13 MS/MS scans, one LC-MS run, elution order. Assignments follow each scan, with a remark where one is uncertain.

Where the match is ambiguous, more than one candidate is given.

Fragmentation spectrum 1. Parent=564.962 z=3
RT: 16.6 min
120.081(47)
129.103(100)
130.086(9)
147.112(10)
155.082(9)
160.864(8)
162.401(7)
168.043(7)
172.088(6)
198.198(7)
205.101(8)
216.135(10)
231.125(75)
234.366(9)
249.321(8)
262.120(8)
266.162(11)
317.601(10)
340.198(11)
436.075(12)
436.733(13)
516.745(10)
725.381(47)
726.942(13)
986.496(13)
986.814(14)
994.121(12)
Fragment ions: {"imm F": 120.08, "y1-H2O": 129.10, "y1-NH3": 130.09, "y1": 147.11, "b2": 266.16, "y7++": 436.73, "y6": 725.38, "y8": 986.50}
Possible peptides:
- KHPGTSVNFSEFSKK, fairly high, 90%
Backbone bonds with an ion: 5 of 14; Neutral mass: 1691.864 Da; Order taken from the database: K1-H2, P3-V7, S10-K14

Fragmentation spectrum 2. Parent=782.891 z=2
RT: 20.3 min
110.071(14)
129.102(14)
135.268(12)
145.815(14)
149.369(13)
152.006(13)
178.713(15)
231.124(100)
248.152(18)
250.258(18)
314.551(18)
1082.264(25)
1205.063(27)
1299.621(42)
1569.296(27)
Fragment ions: {"imm H": 110.07, "y1-H2O": 129.10, "b2-H2O": 248.15, "y12": 1299.62}
Possible peptides:
- KHPGTSVNFSEFSK, low, 60%
- something else, low, 40%
Neutral mass: 1563.767 Da

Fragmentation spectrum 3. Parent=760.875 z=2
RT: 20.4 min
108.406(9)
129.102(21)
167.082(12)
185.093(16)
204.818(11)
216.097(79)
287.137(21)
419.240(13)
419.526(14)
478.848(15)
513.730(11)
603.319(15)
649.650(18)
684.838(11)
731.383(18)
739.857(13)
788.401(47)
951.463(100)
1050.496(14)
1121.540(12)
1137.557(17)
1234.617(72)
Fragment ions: {"int. PS-H2O": 167.08, "int. PS": 185.09, "b2": 216.10, "b3": 287.14, "y6": 603.32, "y8": 731.38, "y9": 788.40, "y10": 951.46, "y12": 1137.56, "y13": 1234.62}
Possible peptides:
- SQAPSVYGGAGGQSVR, fairly high, 90%
Backbone bonds with an ion: 7 of 15; Neutral mass: 1519.735 Da; Order taken from the database: S1-Q2, S5-V6, G9-A10, G11-R16

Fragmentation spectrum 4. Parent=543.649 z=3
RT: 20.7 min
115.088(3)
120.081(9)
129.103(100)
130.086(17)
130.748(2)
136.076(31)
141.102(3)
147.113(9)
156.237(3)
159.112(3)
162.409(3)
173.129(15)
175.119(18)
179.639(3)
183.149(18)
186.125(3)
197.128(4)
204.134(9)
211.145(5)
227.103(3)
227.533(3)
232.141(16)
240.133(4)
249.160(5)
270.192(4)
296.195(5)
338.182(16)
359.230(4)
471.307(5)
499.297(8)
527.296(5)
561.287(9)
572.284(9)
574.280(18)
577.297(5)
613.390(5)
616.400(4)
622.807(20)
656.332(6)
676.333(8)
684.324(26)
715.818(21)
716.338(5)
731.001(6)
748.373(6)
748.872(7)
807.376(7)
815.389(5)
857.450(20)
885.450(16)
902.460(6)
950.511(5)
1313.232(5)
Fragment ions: {"y1-H2O": 129.10, "y1-NH3": 130.09, "y1": 147.11, "y3++": 159.11, "y2-H2O": 186.13, "y2": 204.13, "b2": 270.19, "a4": 499.30, "b4": 527.30, "y6": 616.40, "b5": 656.33, "a8": 857.45, "b8": 885.45}
Possible peptides:
- RLQEETGAKISVLGK, fairly high, 90%
Backbone bonds with an ion: 8 of 14; Neutral mass: 1627.925 Da; Order taken from the database: R1-L2, Q3-E4, T6-A8, I10-V12

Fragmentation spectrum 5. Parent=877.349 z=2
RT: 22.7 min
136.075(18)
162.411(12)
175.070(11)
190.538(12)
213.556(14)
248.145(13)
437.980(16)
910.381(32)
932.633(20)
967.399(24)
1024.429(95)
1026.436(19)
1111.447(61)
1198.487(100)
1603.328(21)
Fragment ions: {"imm Y": 136.08, "b2": 175.07, "y10": 910.38, "y11": 967.40, "y12": 1024.43, "y13": 1111.45, "y14": 1198.49}
Possible peptides:
- SSMSYSSGGGGGGGTMSMR, fairly high, 90%
Backbone bonds with an ion: 6 of 18; Neutral mass: 1752.683 Da; Order taken from the database: M3-Y5, G10-R19

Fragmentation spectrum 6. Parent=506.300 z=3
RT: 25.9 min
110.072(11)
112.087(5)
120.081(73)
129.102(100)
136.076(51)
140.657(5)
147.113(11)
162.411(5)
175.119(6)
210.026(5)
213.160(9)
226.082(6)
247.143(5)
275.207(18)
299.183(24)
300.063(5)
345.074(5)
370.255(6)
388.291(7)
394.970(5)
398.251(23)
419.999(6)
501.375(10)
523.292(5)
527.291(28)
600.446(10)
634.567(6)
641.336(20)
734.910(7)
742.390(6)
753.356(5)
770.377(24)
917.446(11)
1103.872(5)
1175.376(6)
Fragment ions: {"imm R-NH3": 112.09, "imm F": 120.08, "y1-H2O": 129.10, "y1": 147.11, "int. VL": 213.16, "int. FV": 247.14, "y2": 275.21, "b3": 299.18, "a4": 370.26, "y3": 388.29, "b4": 398.25, "y4": 501.38, "b5": 527.29, "y5": 600.45, "b6": 641.34, "b7-NH3": 753.36, "b7": 770.38, "b8": 917.45}
Possible peptides:
- RAAVENEFVLLKK, high, 99%
Backbone bonds with an ion: 10 of 12; Neutral mass: 1515.878 Da; Order taken from the database: R1-A3

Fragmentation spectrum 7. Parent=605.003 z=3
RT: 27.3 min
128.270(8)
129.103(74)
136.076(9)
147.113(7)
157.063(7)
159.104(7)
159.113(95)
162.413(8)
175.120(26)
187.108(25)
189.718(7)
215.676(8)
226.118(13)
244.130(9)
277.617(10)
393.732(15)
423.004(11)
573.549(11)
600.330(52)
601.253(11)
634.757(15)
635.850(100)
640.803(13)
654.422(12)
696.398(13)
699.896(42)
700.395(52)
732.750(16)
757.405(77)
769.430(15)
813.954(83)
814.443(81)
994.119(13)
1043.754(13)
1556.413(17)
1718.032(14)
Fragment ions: {"a2": 159.11, "y1": 175.12, "b2": 187.11, "int. DK": 244.13, "y6++": 393.73, "y10++": 600.33, "y11++": 635.85, "b7-NH3": 696.40, "y12++": 699.90, "y12++ iso1": 700.40, "y13++": 757.41, "y6-NH3": 769.43, "y14++": 813.95}
Possible peptides:
- SVLDKAVQADQVVRER, fairly high, 90%
Backbone bonds with an ion: 7 of 15; Neutral mass: 1811.987 Da; Order taken from the database: S1-V2, V7-D10, Q11-E15

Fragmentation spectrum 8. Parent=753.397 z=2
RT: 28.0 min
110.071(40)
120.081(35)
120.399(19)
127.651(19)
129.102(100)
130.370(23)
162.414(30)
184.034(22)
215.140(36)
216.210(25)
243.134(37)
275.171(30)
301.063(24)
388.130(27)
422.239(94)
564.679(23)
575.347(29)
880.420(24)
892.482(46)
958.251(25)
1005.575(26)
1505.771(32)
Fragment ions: {"imm F": 120.08, "y1-H2O": 129.10, "a2": 215.14, "b2": 243.13, "y3": 275.17, "y4": 422.24, "y9": 892.48, "y10": 1005.58}
Possible peptides:
- IEEELGDKAVFAGK, fairly high, 90%
Backbone bonds with an ion: 5 of 13; Neutral mass: 1504.779 Da; Order taken from the database: I1-E2, G6-V10, A12-K14

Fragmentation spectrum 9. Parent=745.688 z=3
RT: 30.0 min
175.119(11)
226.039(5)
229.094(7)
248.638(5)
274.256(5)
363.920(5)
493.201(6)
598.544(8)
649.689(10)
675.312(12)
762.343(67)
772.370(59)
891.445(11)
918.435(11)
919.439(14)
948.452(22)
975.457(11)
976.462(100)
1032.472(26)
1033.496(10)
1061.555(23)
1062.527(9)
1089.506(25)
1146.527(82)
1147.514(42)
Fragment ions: {"y1": 175.12, "int. GGGG": 229.09, "y5": 675.31, "y6": 762.34, "b10": 772.37, "a11": 891.45, "y8": 918.44, "b11": 919.44, "y9": 975.46, "b12": 976.46, "y10": 1032.47, "y11": 1089.51, "y12": 1146.53}
Possible peptides:
- RSVGGSGGGGFGLGGGGGVSSYSYR, fairly high, 90%
Backbone bonds with an ion: 11 of 24; Neutral mass: 2234.042 Da; Order taken from the database: R1-G10, G18-V19, S21-Y24

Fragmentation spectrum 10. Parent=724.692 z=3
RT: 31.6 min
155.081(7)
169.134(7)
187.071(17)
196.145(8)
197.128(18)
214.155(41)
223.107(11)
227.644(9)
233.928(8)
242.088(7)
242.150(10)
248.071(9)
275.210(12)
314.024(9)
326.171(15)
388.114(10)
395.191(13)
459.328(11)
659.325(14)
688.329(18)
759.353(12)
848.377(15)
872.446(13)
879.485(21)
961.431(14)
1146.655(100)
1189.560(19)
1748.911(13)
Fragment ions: {"int. PG": 155.08, "int. GE": 187.07, "a2": 214.16, "b2": 242.15, "int. SC[Carbamidomethyl]": 248.07, "y2": 275.21, "b3-NH3": 326.17, "y4": 459.33, "int. PGLEQY": 688.33, "b8-H2O": 848.38, "y7": 879.49, "y10": 1146.66}
Possible peptides:
- QITSYGESC[Carbamidomethyl]PGLEQYAIKK, fairly high, 90%
Backbone bonds with an ion: 5 of 18; Neutral mass: 2171.054 Da; Order taken from the database: Q1-I2, T3-C9, P10-L12, E13-Y15, A16-I17

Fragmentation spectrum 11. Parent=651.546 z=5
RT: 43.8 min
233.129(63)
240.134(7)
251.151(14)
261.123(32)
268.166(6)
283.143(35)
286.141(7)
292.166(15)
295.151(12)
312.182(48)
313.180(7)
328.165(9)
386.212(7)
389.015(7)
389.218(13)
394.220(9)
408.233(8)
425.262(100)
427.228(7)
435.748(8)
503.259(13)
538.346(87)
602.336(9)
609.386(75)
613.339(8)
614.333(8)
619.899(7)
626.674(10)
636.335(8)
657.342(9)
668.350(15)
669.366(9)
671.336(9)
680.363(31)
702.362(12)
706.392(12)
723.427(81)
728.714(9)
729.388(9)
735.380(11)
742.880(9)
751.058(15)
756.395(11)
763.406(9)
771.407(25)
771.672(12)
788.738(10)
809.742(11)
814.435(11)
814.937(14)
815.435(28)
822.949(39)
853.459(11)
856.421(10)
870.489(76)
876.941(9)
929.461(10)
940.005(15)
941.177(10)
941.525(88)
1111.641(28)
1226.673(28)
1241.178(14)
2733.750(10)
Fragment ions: {"int. PY-CO": 233.13, "int. HI": 251.15, "int. PY": 261.12, "int. DGL": 286.14, "int. YK": 292.17, "y2-NH3": 295.15, "y2": 312.18, "int. PYK": 389.22, "y3-NH3": 408.23, "y3": 425.26, "int. NVNV": 427.23, "y7++": 435.75, "int. PYKN": 503.26, "y4": 538.35, "y5": 609.39, "y16+++": 626.67, "b6-H2O": 657.34, "y12-NH3++": 669.37, "y6-NH3": 706.39, "y6": 723.43, "y19+++": 756.40, "y14++": 814.44, "y14++ iso1": 814.94, "y7-NH3": 853.46, "y7": 870.49, "y24+++": 941.18, "y8": 941.53, "y10": 1111.64, "y11": 1226.67}
Possible peptides:
- TAPYKNVNVQNFHISWKDGLAFNALIHR, fairly high, 90%
Backbone bonds with an ion: 13 of 27; Neutral mass: 3252.694 Da; Order taken from the database: T1-Y4, K5-V9, Q10-F12, H13-I14, S15-K17, G19-L20, H27-R28

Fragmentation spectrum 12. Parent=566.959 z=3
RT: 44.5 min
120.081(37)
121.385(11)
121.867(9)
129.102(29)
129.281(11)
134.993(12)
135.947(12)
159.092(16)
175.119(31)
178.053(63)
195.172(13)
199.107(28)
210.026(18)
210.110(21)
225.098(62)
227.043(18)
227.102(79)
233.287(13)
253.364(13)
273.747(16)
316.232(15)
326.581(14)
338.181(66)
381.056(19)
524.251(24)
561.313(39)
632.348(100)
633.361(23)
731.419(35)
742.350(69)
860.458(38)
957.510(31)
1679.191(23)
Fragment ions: {"imm F": 120.08, "imm W": 159.09, "y1": 175.12, "int. PE-CO": 199.11, "b2": 225.10, "int. PE": 227.10, "b3": 338.18, "y4": 561.31, "y5": 632.35, "y6": 731.42, "b7": 742.35, "y7": 860.46, "y8": 957.51}
Possible peptides:
- SHIADFAPEVAWVTR, high, 99%
Backbone bonds with an ion: 8 of 14; Neutral mass: 1697.855 Da; Order taken from the database: S1-H2, A4-A7, W12-T14

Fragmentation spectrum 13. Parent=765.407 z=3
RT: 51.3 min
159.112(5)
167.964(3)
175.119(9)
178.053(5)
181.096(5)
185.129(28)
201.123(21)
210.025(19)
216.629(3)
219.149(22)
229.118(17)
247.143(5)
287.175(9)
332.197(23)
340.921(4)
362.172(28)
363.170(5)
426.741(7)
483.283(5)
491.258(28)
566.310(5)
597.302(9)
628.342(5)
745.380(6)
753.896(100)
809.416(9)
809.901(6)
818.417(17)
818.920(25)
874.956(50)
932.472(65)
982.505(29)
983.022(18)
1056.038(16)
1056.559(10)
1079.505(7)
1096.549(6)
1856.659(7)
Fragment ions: {"y1": 175.12, "b2": 185.13, "int. TV": 201.12, "int. FV-CO": 219.15, "int. DL": 229.12, "int. FV": 247.14, "b3": 332.20, "int. FVD": 362.17, "y7++": 426.74, "y8++": 491.26, "y5": 597.30, "y13-NH3++": 745.38, "y13++": 753.90, "y14-H2O++": 809.42, "y14-NH3++": 809.90, "y14++": 818.42, "y14++ iso1": 818.92, "y15++": 874.96, "y16++": 932.47, "y9-NH3": 1079.51, "y9": 1096.55}
Possible peptides:
- AIFVDLEPTVIDEVRTGTYR, high, 99%
Backbone bonds with an ion: 11 of 19; Neutral mass: 2293.199 Da; Order taken from the database: A1-I2, P8-I11, V14-R15, T16-Y19

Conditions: Origin (species): Salmo salar. The study tested how diets with graded levels of black soldier fly larvae meal or paste, replacing part of the protein of a fishmeal and plant protein control diet, affect gut health, immune response and the skin mucus proteome of pre-smolt Atlantic salmon. Seven diets (two controls, three larvae meal levels, two larvae paste levels) were fed to triplicate tanks for seven weeks, and skin mucus from three fish per diet was analysed by label-free proteomics. The protease here was trypsin. Instrument used: Q Exactive. Fragmentation used: HCD.